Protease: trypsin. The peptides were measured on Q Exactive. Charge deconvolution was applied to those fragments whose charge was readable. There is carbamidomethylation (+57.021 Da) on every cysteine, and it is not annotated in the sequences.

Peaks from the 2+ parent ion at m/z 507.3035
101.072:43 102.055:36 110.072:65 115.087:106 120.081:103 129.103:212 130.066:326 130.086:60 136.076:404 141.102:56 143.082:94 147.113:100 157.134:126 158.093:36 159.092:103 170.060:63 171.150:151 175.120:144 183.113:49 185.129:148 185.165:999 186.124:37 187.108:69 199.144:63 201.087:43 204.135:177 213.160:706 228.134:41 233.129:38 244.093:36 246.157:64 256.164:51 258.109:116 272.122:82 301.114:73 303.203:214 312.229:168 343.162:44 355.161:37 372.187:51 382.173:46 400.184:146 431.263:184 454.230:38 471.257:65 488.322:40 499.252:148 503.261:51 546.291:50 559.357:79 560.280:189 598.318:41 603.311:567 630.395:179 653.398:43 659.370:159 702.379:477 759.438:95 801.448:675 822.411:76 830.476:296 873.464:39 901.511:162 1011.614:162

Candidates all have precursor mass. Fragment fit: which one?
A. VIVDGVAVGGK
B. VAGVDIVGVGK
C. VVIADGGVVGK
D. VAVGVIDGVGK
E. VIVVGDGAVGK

It is E, VIVVGDGAVGK.

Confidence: very high, 99%
Identified fragments:
m/z 129.10: y1-H2O
m/z 130.09: y1-NH3
m/z 147.11: y1
m/z 171.15: int. VV-CO
m/z 185.17: a2
m/z 186.12: y2-H2O
m/z 187.11: y2-NH3
m/z 199.14: int. VV
m/z 204.14: y2
m/z 213.16: b2
m/z 228.13: int. GAV
m/z 244.09: int. DGA
m/z 256.16: int. VVG
m/z 272.12: int. VGD
m/z 301.11: int. GDGA
m/z 303.20: y3
m/z 312.23: b3
m/z 343.16: int. DGAV
m/z 431.26: y5
m/z 546.29: y6
m/z 603.31: y7
m/z 702.38: y8
m/z 801.45: y9